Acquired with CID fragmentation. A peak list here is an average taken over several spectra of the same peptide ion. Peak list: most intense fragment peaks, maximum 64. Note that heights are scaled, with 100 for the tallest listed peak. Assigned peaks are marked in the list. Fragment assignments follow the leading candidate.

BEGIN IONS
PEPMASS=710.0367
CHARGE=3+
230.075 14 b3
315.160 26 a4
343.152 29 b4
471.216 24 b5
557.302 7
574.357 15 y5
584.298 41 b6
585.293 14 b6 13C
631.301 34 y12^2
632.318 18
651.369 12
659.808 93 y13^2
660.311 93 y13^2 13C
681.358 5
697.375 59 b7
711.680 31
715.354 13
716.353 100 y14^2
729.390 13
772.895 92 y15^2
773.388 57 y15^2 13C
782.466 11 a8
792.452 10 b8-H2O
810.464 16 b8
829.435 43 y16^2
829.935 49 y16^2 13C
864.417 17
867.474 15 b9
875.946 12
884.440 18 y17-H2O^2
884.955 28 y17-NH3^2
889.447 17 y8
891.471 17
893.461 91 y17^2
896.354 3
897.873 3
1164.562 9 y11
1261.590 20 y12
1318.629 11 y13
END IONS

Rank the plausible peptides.
DGGIQLLLGPSGMGEEGELKK
Certainty: 0.99